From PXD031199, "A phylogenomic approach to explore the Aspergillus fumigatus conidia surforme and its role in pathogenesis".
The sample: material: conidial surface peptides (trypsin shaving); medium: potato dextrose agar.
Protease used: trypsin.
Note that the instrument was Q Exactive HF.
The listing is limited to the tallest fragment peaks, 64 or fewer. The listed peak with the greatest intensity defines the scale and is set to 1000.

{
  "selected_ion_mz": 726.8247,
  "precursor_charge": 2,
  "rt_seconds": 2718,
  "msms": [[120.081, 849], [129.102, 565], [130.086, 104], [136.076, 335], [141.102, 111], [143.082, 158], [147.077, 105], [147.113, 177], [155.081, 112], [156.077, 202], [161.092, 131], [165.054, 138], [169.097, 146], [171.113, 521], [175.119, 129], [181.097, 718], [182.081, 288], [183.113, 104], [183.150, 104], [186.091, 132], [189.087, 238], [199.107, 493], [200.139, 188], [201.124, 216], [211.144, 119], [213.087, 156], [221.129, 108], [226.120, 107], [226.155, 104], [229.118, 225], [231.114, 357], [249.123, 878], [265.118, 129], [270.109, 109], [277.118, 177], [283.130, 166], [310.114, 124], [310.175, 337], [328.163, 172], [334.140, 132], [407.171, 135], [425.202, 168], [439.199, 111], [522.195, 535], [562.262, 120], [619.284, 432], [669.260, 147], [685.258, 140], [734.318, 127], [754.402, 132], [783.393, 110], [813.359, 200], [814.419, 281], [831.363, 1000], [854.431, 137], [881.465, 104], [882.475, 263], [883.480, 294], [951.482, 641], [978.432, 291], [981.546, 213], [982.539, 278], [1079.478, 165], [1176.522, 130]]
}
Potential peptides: {"EFPTFPDGHDYK": "high, 99%"}
Modifications: none | Molecular formula: C68H89N15O21 | Monoisotopic mass: 1451.6357 Da | Mass error: -0.6 ppm | Bonds covered: 9 of 11 | Stretches of unproven order: E1-F2, P6-D7
Assigned peaks: 120.081 [F immonium], 129.102 [y1-H2O], 130.086 [y1-NH3], 136.076 [Y immonium], 147.113 [y1], 249.123 [a2], 270.109 [PDG internal], 277.118 [b2], 310.114 [DGH internal], 310.175 [y2], 407.171 [PDGH internal], 425.202 [y3], 522.195 [PDGHD internal], 562.262 [y4], 619.284 [y5], 685.258 [PDGHDY internal], 813.359 [y7-H2O], 831.363 [y7], 978.432 [y8], 1079.478 [y9], 1176.522 [y10]